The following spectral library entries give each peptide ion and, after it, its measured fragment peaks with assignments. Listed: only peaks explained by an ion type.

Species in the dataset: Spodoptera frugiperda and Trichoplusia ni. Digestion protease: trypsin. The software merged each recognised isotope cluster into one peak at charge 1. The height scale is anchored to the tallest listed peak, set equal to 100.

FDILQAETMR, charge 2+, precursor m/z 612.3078
1076.539: 23 (y9)
961.513: 25 (y8)
848.432: 85 (y7)
735.347: 100 (y6)
718.325: 14 (y6-NH3)
717.337: 12 (y6-H2O)
607.288: 54 (y5)
536.252: 13 (y4)
407.209: 10 (y3)
376.186: 22 (b3)
263.103: 38 (b2)
242.150: 4 (int(LQ))
235.108: 9 (a2)
229.118: 5 (int(DI))
201.124: 28 (int(DI-CO))
175.119: 5 (y1)
120.081: 22 (imm. F)
How sure: 0.99

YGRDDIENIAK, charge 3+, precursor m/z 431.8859
1130.582: 35 (y10)
1113.552: 9 (y10-NH3)
963.416: 19 (b8)
946.396: 2 (b8-NH3)
945.411: 1 (b8-H2O)
849.373: 11 (b7)
821.380: 1 (a7)
720.332: 21 (b6)
703.311: 4 (b6-NH3)
692.337: 40 (a6)
687.408: 2 (y6)
607.248: 100 (b5)
590.222: 19 (b5-NH3)
589.238: 3 (b5-H2O)
574.320: 24 (y5)
556.790: 3 (y10-H2O++)
556.310: 9 (y5-H2O)
492.217: 4 (b4)
475.192: 2 (b4-NH3)
445.278: 17 (y4)
444.184: 22 (int(GRDD))
377.194: 1 (b3)
357.177: 6 (int(IEN))
339.167: 4 (int(IEN-H2O))
331.234: 7 (y3)
329.157: 2 (int(GRD))
299.172: 2 (int(NIA))
244.093: 9 (int(EN))
228.134: 6 (int(NI))
226.083: 4 (int(EN-H2O))
218.150: 30 (y2)
201.124: 3 (y2-NH3)
200.140: 11 (y2-H2O)
147.113: 16 (y1)
136.076: 56 (imm. Y)
130.087: 9 (y1-NH3)
129.103: 11 (y1-H2O)
How sure: 0.99